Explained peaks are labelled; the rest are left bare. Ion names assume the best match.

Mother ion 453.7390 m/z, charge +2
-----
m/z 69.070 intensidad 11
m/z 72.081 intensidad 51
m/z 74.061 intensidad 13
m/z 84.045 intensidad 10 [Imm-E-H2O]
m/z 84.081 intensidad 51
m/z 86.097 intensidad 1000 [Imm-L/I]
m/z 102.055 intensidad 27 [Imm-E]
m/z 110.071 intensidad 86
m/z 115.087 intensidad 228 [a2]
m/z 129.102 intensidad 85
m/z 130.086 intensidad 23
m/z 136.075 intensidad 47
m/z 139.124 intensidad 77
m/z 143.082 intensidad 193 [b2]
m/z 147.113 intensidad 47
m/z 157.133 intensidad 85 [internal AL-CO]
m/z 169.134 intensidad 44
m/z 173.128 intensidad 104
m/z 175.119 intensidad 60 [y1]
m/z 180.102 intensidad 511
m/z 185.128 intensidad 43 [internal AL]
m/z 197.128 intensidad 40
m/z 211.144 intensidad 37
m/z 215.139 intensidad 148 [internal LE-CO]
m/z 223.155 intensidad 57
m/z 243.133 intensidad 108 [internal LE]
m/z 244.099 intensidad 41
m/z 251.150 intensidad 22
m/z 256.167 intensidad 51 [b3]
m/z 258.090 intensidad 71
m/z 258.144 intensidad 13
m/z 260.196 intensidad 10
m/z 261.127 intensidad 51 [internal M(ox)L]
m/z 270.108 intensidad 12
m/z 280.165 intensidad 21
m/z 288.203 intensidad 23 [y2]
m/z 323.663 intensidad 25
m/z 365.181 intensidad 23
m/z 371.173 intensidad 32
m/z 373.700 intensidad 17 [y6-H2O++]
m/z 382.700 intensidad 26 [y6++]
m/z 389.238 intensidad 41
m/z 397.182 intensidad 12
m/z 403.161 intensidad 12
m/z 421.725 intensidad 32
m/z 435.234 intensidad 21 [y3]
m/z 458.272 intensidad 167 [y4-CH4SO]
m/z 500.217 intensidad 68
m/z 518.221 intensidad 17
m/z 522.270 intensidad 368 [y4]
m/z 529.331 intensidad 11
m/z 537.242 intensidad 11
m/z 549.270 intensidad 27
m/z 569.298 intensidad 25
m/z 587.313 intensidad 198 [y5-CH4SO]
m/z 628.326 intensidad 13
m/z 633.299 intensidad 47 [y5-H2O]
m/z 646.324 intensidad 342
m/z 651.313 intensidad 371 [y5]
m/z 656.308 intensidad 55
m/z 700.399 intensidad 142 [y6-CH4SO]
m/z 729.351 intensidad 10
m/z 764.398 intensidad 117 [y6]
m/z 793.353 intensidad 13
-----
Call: AALESM(ox)LR
Estimated probability: 0.99
Next best: none in contention
Calculated mass: 905.4641 Da; Intensity explained: 61%; Backbone bonds with an ion: 6 of 7; Protein match: glycine--tRNA ligase (SMACR_08842, A0A8S8ZGD1); Protein positions: 86-93; Order taken from the database: none

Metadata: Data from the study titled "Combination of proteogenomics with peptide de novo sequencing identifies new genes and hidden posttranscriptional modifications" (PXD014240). The sample was obtained from Sordaria macrospora. Experimental condition: strain: R19027 (wild type); genotype: wild type; genome: PRJNA391581; material: mycelium; time: 7 days; medium: BMM liquid medium; method: trypsin digestion, pH 8. Digestion of the proteins employed trypsin.